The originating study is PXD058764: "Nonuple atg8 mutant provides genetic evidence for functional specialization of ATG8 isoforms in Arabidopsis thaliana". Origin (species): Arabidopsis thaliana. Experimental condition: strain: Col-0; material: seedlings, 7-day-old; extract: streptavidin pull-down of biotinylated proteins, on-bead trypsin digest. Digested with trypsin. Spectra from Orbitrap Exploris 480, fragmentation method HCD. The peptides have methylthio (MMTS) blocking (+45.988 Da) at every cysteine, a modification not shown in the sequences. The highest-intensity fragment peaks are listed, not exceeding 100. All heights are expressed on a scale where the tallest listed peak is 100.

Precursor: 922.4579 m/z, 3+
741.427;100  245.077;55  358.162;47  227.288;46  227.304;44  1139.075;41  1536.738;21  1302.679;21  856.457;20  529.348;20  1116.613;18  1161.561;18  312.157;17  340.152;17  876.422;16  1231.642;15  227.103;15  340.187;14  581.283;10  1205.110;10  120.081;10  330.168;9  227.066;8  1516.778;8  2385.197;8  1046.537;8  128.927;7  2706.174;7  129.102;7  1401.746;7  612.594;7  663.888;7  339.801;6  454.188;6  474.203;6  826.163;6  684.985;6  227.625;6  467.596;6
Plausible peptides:
- EDIMPEILDGHNVADFIDPDILQR - 0.90
PTMs: none; Formula: C121H189N31O41S; Precursor mass error: +5.1 ppm; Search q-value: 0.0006; Observed mass: 2764.352 Da; Residues the ladder does not order: E1-D2, P5-N12, F16-I17, P19-D20, I21-R24
Fragment ions: 120.081 = imm(F); 227.066 = b2-H2O; 227.103 = int(PE); 245.077 = b2; 330.168 = a3; 340.152 = b3-H2O; 340.187 = int(PEI); 358.162 = b3; 529.348 = y4; 741.427 = y6; 856.457 = y7; 1116.613 = y9; 1139.075 = y20(2+); 1231.642 = y10; 1302.679 = y11; 1401.746 = y12